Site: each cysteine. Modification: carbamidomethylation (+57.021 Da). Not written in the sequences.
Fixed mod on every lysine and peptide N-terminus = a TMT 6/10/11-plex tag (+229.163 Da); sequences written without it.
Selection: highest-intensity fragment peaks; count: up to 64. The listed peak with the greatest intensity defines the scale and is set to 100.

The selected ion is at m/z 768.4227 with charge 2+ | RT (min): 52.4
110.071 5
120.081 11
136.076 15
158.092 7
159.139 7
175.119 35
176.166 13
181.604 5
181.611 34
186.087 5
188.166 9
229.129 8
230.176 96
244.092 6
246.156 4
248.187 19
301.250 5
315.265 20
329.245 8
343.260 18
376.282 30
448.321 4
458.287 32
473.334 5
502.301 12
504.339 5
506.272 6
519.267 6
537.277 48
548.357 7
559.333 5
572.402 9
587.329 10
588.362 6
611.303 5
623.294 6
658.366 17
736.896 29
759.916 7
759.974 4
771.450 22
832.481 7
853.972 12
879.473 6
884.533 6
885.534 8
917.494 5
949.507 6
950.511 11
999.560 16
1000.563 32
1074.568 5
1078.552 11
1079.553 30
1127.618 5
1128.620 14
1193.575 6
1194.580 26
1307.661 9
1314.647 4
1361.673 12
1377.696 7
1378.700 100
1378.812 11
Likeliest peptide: IDEALLDQYAR (prob. 99%)
PTMs: only the fixed ones
Molecular formula: C65[13C]4H111N16[15N]O22
Calculated monoisotopic mass: 1534.8194 Da
Share of listed intensity explained: 32%
Bonds covered: 10 of 10
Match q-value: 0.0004
Protein's organism: Escherichia coli
Annotation:
y(4) 537.277
y(1) 175.119
b(2) 458.287
b(5) 771.450
a(1) 315.265
b(1) 343.260
b(4) 658.366
b(7) 999.560
imm(Y) 136.076
y(9) 1078.552
b(3) 587.329
y(2)-NH3 229.129
prec-NH3^2 759.916
y(1)-NH3 158.092
y(8) 949.507
y(10) 1193.575
b(6) 884.533
y(4)-H2O 519.267
a(3) 559.333
b(8) 1127.618
y(2) 246.156

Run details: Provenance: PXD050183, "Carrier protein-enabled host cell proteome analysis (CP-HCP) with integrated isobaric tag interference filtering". The sample comes from Escherichia coli. Digestion of the proteins employed trypsin. These are HCD spectra acquired on Orbitrap Fusion.